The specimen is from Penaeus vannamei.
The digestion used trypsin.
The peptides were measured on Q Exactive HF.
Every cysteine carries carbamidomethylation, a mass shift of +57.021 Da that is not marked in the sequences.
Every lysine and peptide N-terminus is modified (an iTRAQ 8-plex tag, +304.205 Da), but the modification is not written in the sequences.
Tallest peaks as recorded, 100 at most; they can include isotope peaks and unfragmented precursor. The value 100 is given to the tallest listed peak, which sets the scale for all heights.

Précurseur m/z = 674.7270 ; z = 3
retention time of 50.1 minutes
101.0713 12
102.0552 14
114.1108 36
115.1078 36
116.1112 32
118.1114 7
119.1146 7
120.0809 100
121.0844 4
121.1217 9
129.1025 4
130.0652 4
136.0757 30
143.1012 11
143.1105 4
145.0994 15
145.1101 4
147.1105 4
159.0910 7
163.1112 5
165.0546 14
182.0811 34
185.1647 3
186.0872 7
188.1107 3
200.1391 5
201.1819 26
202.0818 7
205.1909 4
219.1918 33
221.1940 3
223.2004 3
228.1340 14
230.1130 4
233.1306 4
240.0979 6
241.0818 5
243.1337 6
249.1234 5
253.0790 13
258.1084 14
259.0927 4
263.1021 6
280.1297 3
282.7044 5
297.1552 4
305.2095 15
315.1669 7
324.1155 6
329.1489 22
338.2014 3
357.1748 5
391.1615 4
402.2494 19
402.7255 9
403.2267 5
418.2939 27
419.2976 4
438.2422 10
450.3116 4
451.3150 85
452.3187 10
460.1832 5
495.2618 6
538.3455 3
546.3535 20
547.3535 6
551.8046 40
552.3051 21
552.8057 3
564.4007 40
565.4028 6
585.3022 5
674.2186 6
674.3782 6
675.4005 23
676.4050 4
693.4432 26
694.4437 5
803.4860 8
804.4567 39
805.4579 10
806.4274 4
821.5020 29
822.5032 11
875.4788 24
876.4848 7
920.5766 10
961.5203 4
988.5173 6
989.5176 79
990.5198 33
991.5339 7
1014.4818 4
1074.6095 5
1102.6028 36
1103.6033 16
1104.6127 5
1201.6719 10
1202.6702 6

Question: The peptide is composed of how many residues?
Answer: It has 12 residues.

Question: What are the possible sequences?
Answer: LQEEANLVQELK
Estimated confidence: 0.99

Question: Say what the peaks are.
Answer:
451.3150,y1
989.5176,b6
564.4007,y2
114.1108,tag reporter
115.1078,tag reporter
1102.6028,b7
990.5198,b6 M+1
116.1112,tag reporter
821.5020,y4
418.2939,b1
693.4432,y3
875.4788,b5
546.3535,b2
402.2494,y4-H2O²⁺
1103.6033,b7 M+1
305.2095,whole tag
102.0552,E immonium
101.0713,Q immonium
822.5032,y4 M+1
452.3187,y1 M+1
1201.6719,b8
920.5766,y5
121.1217,tag reporter
803.4860,y4-H2O
876.4848,b5 M+1
118.1114,tag reporter
119.1146,tag reporter
565.4028,y2 M+1
1202.6702,b8 M+1
547.3535,b2 M+1
694.4437,y3 M+1
1074.6095,a7
282.7044,y2²⁺
357.1748,internal-VQE
1104.6127,b7 M+2
961.5203,a6
419.2976,b1 M+1

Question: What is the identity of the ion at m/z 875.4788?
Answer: For m/z 875.4788, the assignment is b5: the first 5 residues (LQEEA), charge 1+.

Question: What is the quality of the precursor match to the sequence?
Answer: By calculation the m/z is 674.7279, which means an error of -1.3 ppm.

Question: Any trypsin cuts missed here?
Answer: Zero missed sites.